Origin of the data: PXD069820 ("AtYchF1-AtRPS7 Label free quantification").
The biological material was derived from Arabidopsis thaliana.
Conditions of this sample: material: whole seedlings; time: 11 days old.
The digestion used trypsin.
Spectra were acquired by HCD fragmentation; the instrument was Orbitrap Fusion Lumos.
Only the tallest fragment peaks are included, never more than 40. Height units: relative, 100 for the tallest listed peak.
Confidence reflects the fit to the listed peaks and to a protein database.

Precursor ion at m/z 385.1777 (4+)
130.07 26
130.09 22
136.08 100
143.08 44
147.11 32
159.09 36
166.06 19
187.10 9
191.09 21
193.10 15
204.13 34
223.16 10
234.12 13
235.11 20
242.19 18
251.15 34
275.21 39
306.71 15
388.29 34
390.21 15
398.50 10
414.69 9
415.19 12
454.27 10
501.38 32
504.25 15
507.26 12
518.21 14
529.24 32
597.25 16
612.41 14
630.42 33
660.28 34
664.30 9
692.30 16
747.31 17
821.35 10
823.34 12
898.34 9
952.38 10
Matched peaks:
* 159.09 = imm. W
* 204.13 = y(2)
* 251.15 = b(2)
* 147.11 = y(1)
* 130.09 = y(1)-NH3
* 597.25 = b(5)
* 390.21 = y(3)
* 415.19 = b(7)-H2O++
* 223.16 = a(2)
* 187.10 = y(3)-NH3++
* 414.69 = y(7)++
Peptide call: IHGC[+57.0215]ELHEGDWGK (prob. 99%)
Modified residues: carbamidomethylation on C4
Theoretical neutral mass: 1536.6780 Da
Precursor mass error: +2.4 ppm
Stretches of unproven order: I1-H2, G3-E5, H7-D10
Likely also present: SMREEGGYEIIKK, charge 4, m/z 385.70; its peaks: y(2) 275.21, y(3) 388.29, y(4) 501.38, y(5) 630.42, b(7) 747.31